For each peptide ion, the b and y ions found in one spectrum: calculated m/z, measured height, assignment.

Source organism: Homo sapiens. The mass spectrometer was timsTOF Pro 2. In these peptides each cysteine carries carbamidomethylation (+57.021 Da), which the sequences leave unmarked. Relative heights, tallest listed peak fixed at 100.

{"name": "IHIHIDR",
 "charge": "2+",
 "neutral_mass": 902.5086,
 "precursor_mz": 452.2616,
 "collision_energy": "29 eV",
 "peakList": {"251.1503": [36, "b(2)"],"290.1459": [2, "y(2)"],"364.2343": [10, "b(3)"],"403.2299": [15, "y(3)"],"501.2932": [12, "b(4)"],"540.2889": [100, "y(4)"],"653.3729": [68, "y(5)"],"729.4042": [17, "b(6)"],"790.4318": [9, "y(6)"]}}

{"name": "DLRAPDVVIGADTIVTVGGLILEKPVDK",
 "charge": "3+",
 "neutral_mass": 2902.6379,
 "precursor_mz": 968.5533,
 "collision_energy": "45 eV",
 "peakList": {"385.2194": [10, "b(3)"],"433.7402": [48, "b(8)++"],"458.2609": [68, "y(4)"],"471.2870": [29, "y(8)++"],"490.2822": [100, "b(9)++"],"518.7929": [52, "b(10)++"],"527.8290": [23, "y(9)++"],"554.3115": [54, "b(11)++"],"556.3397": [11, "y(10)++"],"584.8505": [51, "y(11)++"],"586.3559": [40, "y(5)"],"634.3846": [75, "y(12)++"],"662.3488": [36, "b(13)++"],"668.3362": [53, "b(6)"],"684.9085": [26, "y(13)++"],"715.3985": [64, "y(6)"],"718.8908": [66, "b(14)++"],"734.4427": [48, "y(14)++"],"767.4046": [37, "b(7)"],"818.9489": [40, "b(16)++"],"828.4825": [49, "y(7)"],"866.4730": [25, "b(8)"],"868.4831": [66, "b(17)++"],"941.5666": [22, "y(8)"],"979.5571": [11, "b(9)"],"1036.5786": [12, "b(10)"],"1054.6506": [42, "y(9)"],"1107.6157": [11, "b(11)"],"1111.6721": [10, "y(10)"],"1168.6936": [25, "y(11)"],"1222.6426": [21, "b(12)"],"1223.6995": [12, "b(24)++"],"1224.7017": [40, "y(24)++"],"1267.7620": [36, "y(12)"],"1321.7600": [46, "b(26)++"],"1323.6903": [10, "b(13)"],"1368.8097": [13, "y(13)"],"1436.7744": [12, "b(14)"],"1467.8781": [12, "y(14)"],"1535.8428": [25, "b(15)"]}}

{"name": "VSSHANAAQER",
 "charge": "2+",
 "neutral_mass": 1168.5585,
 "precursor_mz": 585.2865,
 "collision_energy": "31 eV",
 "peakList": {"304.1616": [20, "y(2)"],"411.1987": [34, "b(4)"],"432.2201": [21, "y(3)"],"482.2358": [34, "b(5)"],"503.2572": [61, "y(4)"],"574.2944": [11, "y(5)"],"667.3158": [52, "b(7)"],"688.3373": [73, "y(6)"],"738.3529": [10, "b(8)"],"759.3744": [100, "y(7)"],"896.4333": [65, "y(8)"],"983.4653": [59, "y(9)"],"995.4541": [48, "b(10)"]}}

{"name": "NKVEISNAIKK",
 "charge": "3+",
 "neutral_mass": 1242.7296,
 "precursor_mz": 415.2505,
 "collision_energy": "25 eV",
 "peakList": {"275.2078": [63, "y(2)"],"342.2136": [23, "b(3)"],"388.2918": [19, "y(3)"],"451.7689": [29, "y(8)++"],"459.3289": [19, "y(4)"],"471.2562": [100, "b(4)"],"485.2718": [10, "b(9)++"],"573.3719": [46, "y(5)"],"584.3402": [47, "b(5)"],"660.4039": [22, "y(6)"],"773.4880": [20, "y(7)"]}}

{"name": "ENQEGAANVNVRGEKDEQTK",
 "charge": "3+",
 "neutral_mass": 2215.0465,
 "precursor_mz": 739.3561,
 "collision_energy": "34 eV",
 "peakList": {"372.1514": [42, "b(3)"],"501.1940": [57, "b(4)"],"505.2617": [61, "y(4)"],"652.3337": [100, "y(11)++"],"748.3835": [67, "y(6)"],"858.4372": [86, "y(16)++"],"922.9585": [17, "y(17)++"],"986.9878": [35, "y(18)++"]}}

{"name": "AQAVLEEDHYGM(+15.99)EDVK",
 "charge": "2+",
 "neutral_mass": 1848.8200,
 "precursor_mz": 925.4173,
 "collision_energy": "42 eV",
 "peakList": {"271.1401": [31, "b(3)"],"361.2082": [17, "y(3)"],"370.2085": [70, "b(4)"],"483.2926": [14, "b(5)"],"490.2508": [14, "y(4)"],"612.3351": [100, "b(6)"],"694.3076": [53, "y(6)"],"741.3777": [36, "b(7)"],"857.3710": [84, "y(7)"],"993.4636": [31, "b(9)"],"994.4299": [43, "y(8)"],"1109.4568": [14, "y(9)"],"1156.5270": [46, "b(10)"],"1238.4994": [33, "y(10)"],"1360.5837": [14, "b(12)"],"1367.5420": [89, "y(11)"],"1480.6261": [17, "y(12)"]}}

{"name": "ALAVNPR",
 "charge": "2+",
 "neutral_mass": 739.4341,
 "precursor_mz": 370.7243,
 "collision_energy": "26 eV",
 "peakList": {"272.1717": [18, "y(2)"],"386.2146": [36, "y(3)"],"485.2831": [43, "y(4)"],"556.3202": [100, "y(5)"],"669.4042": [24, "y(6)"]}}

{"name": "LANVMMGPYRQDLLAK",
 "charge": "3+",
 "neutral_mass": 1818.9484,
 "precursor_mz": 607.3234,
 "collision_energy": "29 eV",
 "peakList": {"299.1714": [45, "b(3)"],"331.2340": [50, "y(3)"],"398.2398": [38, "b(4)"],"444.3181": [20, "y(4)"],"503.7876": [15, "y(8)++"],"529.2803": [27, "b(5)"],"552.3140": [46, "y(9)++"],"559.3450": [12, "y(5)"],"580.8248": [47, "y(10)++"],"646.3450": [62, "y(11)++"],"660.3207": [24, "b(6)"],"688.8261": [7, "b(12)++"],"711.8652": [66, "y(12)++"],"717.3422": [18, "b(7)"],"761.3995": [28, "y(13)++"],"818.4209": [100, "y(14)++"],"853.9395": [50, "y(15)++"],"1006.5680": [6, "y(8)"],"1103.6207": [12, "y(9)"],"1160.6422": [34, "y(10)"],"1291.6827": [33, "y(11)"],"1376.6449": [6, "b(12)"],"1489.7290": [31, "b(13)"]}}

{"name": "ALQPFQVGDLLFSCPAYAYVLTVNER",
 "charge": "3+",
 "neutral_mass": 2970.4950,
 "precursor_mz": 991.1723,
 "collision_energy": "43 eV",
 "peakList": {"313.1870": [14, "b(3)"],"418.2045": [67, "y(3)"],"517.2729": [36, "y(4)"],"557.3082": [14, "b(5)"],"614.3220": [32, "y(10)++"],"618.3206": [100, "y(5)"],"685.3668": [54, "b(6)"],"698.3670": [81, "y(12)++"],"731.4046": [33, "y(6)"],"778.3823": [55, "y(13)++"],"830.4730": [16, "y(7)"],"993.5364": [36, "y(8)"],"1064.5735": [51, "y(9)"],"1069.5676": [64, "b(10)"],"1182.6517": [49, "b(11)"],"1227.6368": [16, "y(10)"],"1329.7201": [14, "b(12)"],"1395.7267": [14, "y(12)"]}}